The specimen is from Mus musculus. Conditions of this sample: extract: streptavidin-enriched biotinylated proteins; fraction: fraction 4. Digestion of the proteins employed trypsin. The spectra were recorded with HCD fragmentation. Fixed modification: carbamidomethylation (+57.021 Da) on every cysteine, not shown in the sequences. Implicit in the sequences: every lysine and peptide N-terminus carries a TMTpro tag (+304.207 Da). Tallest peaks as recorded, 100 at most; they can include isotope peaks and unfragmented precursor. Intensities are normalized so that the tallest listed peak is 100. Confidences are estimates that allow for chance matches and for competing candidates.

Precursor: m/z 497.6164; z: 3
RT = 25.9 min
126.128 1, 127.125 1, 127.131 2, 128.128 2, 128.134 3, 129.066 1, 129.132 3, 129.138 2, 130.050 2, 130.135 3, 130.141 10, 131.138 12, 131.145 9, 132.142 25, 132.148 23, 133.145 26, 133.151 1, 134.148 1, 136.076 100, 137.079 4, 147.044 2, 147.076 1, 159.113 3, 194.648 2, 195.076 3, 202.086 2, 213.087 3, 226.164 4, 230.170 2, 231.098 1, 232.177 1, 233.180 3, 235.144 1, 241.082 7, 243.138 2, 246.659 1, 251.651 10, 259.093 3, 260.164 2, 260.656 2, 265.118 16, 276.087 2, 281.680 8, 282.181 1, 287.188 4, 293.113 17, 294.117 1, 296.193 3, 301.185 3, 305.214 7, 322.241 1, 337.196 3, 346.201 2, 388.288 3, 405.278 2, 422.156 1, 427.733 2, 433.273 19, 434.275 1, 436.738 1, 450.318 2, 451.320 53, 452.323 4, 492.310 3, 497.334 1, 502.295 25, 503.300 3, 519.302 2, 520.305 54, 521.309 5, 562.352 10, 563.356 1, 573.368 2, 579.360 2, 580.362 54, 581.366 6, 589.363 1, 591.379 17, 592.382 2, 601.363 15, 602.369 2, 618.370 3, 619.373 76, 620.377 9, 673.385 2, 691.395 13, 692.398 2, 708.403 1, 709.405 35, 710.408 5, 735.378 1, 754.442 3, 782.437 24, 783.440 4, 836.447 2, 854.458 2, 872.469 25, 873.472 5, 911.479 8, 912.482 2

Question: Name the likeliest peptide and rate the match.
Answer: QSVYEEK, probability 99%

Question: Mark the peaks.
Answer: 126.128 [reporter], 127.125 [reporter], 127.131 [reporter], 128.128 [reporter], 128.134 [reporter], 129.132 [reporter], 129.138 [reporter], 130.135 [reporter], 130.141 [reporter], 131.138 [reporter], 131.145 [reporter], 132.142 [reporter], 132.148 [reporter], 133.145 [reporter], 133.151 [reporter], 134.148 [reporter], 136.076 [Imm-Y], 137.079 [Imm-Y M+1], 226.164 [y1^2], 231.098 [internal-EE-CO], 241.082 [internal-EE-H2O], 259.093 [internal-EE], 265.118 [internal-YE-CO], 281.680 [y2-H2O^2], 282.181 [y2-H2O^2 M+1], 293.113 [internal-YE], 294.117 [internal-YE M+1], 305.214 [cleaved tag], 346.201 [y3-H2O^2], 405.278 [a1], 422.156 [internal-YEE], 427.733 [y4-H2O^2], 433.273 [b1], 434.275 [b1 M+1], 436.738 [y4^2], 451.320 [y1], 452.323 [y1 M+1], 492.310 [a2], 502.295 [b2-H2O], 503.300 [b2-H2O M+1], 520.305 [b2], 521.309 [b2 M+1], 562.352 [y2-H2O], 563.356 [y2-H2O M+1], 580.362 [y2], 581.366 [y2 M+1], 591.379 [a3], 592.382 [a3 M+1], 601.363 [b3-H2O], 602.369 [b3-H2O M+1], 619.373 [b3], 620.377 [b3 M+1], 691.395 [y3-H2O], 692.398 [y3-H2O M+1], 709.405 [y3], 710.408 [y3 M+1], 754.442 [a4], 782.437 [b4], 783.440 [b4 M+1], 854.458 [y4-H2O], 872.469 [y4], 873.472 [y4 M+1], 911.479 [b5], 912.482 [b5 M+1]

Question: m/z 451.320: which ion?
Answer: Peak at m/z 451.320, assigned y1: the last residue (K), charge 1+.

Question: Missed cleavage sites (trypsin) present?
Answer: None.